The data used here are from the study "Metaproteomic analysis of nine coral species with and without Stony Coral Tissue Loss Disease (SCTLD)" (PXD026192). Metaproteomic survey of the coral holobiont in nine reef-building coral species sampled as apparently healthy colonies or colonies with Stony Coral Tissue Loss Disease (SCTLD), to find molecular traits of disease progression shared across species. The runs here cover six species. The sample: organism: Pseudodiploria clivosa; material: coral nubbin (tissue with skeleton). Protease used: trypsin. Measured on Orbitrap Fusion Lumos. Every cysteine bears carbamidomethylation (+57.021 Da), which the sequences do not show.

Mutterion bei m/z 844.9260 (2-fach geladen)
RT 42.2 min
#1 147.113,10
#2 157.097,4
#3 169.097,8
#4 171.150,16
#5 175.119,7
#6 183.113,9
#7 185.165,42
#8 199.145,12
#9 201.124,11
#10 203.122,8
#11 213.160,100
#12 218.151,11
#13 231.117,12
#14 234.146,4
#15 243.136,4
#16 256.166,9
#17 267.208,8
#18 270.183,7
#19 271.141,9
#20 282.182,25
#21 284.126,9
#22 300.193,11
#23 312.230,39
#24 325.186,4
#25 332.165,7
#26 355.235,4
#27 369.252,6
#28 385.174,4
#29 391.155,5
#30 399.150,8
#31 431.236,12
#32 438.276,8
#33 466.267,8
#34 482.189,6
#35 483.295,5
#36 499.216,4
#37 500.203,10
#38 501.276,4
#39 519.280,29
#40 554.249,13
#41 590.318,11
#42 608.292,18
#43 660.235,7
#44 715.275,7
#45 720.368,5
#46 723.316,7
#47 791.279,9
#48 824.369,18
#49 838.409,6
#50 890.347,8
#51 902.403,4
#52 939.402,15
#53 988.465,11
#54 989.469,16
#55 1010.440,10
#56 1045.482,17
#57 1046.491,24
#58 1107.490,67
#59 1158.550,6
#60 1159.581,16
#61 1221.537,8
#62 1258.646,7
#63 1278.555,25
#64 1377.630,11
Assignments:
147.113,y1+ +K
218.151,y2+ +A
608.292,y5+ +CMV
723.316,y6+ +N(deam)
824.369,y7+ +T
939.402,y8+ +N(deam)
1010.440,y9+ +A
1107.490,y10+ +P
554.249,y10++
1221.537,y11+ +N
1278.555,y12+ +G
1377.630,y13+ +V
213.160,b2+ +VL
312.230,b3+ +V
201.124,y2-NH3+
300.193,y3-NH3+
431.236,y4-NH3+
185.165,a2+
157.097,internal VG
169.097,internal PA
171.150,internal VV-CO
199.145,internal VV
203.122,internal MV-CO
231.117,internal MV
256.166,internal VVG
271.141,internal VGN
284.126,internal PAN(deam)
369.252,internal LVVG
385.174,internal PAN(deam)T
500.203,internal PAN(deam)TN(deam)
660.235,internal PAN(deam)TN(deam)C
Proposed sequence: VLVVGNPAN(deam)TN(deam)CMVAK
Confidence: firm, 99%
PTMs: deamidation on N9 and deamidation on N11
Mass error: +6.0 ppm
Share of listed intensity explained: 64%
Backbone bonds with an ion: 12 of 15
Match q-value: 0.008
Order taken from the database: V1-L2, C12-V14